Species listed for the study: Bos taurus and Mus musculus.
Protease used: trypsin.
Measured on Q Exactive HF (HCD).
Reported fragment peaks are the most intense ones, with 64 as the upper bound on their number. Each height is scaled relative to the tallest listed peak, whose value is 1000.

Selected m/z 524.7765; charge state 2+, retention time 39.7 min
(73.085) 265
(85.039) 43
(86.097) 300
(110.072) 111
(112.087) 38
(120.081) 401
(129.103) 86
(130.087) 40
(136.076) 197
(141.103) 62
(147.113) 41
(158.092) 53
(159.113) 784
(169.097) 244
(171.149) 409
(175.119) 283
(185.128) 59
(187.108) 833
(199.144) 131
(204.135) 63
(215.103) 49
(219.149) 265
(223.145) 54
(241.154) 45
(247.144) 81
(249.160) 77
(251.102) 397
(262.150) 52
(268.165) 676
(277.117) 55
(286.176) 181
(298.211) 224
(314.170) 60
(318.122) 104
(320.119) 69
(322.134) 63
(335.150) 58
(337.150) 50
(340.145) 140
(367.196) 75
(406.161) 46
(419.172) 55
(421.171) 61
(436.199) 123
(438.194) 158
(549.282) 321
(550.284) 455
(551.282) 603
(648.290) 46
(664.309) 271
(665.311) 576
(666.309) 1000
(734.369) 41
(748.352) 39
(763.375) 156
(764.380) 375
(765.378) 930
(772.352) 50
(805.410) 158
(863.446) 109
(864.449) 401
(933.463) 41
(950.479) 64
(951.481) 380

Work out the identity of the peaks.
| m/z | ion |
|---|---|
| 175.119 | y1 |
| 262.150 | y2 |
| 763.375 | y6 |
| 187.108 | b2 |
| 286.176 | b3 |
| 158.092 | y1-17 |
| 169.097 | b2-18 |
| 268.165 | b3-18 |
| 159.113 | a2 |
| 112.087 | imm. R-17 |

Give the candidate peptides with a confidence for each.
SVVKM[+15.9949]PESR, good, 95%

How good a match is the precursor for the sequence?
By calculation the m/z is 524.7764, which means an error of +0.2 ppm.

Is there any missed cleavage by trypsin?
1 left uncut: after K4.

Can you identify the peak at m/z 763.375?
That peak, m/z 763.375, is y6: the last 6 residues (KMPESR), charge 1+.

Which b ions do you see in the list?
b2 and b3.